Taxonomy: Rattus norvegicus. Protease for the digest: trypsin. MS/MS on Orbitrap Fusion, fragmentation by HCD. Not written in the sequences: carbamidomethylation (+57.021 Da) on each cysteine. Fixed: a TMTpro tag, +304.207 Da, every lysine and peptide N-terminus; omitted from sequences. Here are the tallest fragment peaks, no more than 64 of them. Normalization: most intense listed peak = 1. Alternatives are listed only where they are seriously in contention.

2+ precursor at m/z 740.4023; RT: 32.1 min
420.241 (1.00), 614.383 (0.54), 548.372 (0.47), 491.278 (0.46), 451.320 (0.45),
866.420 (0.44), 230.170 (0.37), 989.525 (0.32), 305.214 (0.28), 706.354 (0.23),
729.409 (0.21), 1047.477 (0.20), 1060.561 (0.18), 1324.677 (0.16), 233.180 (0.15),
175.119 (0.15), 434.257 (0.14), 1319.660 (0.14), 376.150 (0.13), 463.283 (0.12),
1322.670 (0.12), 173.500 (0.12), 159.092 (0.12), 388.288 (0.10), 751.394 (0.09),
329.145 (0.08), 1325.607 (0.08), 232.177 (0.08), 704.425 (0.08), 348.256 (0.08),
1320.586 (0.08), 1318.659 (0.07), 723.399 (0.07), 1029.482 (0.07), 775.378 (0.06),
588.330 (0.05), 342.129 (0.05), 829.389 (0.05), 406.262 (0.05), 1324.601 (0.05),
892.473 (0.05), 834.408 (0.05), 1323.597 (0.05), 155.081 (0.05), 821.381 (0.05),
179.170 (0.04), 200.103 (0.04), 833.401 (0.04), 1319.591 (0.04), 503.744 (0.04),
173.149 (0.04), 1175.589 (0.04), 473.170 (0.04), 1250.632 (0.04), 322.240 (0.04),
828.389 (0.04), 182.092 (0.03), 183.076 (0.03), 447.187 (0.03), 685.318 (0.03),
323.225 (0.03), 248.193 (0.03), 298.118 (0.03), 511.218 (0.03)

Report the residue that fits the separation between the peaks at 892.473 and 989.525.
A difference of 97.052 is observed; it matches proline (P), residue mass 97.053.

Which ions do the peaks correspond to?
mz,ion
451.32,y1 +K
614.38,y2 +Y
729.41,y3 +D
892.47,y4 +Y
989.53,y5 +P
1060.56,y6 +A
420.24,b1 +D
491.28,b2 +A
588.33,b3 +P
751.39,b4 +Y
866.42,b5 +D
1029.48,b6 +Y
463.28,a2
723.40,a4
376.15,int(PYD)
447.19,int(APYD)
305.21,tag ion

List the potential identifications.
- DAPYDYK	confident
Probably co-isolated: EPEDMITGER [z=2] - y1 175.12, y6 706.35, b4 775.38, y7 821.38, y9 1047.48